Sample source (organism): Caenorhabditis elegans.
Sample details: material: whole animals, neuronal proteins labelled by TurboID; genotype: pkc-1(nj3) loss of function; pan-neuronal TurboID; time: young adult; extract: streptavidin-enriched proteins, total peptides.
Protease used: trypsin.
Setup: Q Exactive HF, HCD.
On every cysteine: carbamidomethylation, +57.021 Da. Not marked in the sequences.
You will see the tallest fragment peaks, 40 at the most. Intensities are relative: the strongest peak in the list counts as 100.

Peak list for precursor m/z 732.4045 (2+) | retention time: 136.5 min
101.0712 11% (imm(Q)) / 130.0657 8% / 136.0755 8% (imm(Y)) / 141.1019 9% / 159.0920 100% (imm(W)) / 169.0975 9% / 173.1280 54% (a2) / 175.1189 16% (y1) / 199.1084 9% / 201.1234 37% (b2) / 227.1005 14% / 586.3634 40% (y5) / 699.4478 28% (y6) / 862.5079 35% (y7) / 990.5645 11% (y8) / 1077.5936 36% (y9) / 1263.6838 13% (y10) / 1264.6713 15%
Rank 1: TVWSQYLGILQR
Match probability: 99%
Mods: none; Chemical formula: C68H106N18O18; Precursor mass error: +0.8 ppm; Bond coverage: 7 of 11; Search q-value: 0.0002; Protein: Probable V-type proton ATPase subunit H 2 (vha-15, Q22494); Observed mass: 1462.794 Da